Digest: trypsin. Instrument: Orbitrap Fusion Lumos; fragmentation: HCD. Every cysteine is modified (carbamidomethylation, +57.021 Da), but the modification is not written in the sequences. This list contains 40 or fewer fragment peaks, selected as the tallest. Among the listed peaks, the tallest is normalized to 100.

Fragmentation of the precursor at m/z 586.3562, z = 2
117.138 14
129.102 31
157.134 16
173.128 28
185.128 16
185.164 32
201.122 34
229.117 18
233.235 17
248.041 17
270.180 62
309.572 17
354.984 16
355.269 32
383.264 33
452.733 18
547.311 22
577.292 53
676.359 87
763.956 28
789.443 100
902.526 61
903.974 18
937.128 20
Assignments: y1-H2O+ at 129.102; y2-NH3+ at 201.122; b3+ at 270.180; a4+ at 355.269; b4+ at 383.264; y6+ at 577.292; y7+ at 676.359; y8+ at 789.443; y9+ at 902.526
Best hit: LGVILVNSASAK, 0.90
Molecular formula: C52H94N14O16
Calculated mass: 1170.6972 Da
Mass error: +0.5 ppm
Explained intensity: 62%
Backbone bonds with an ion: 4 of 11
Order not shown by the fragments: L1-V3, N7-K12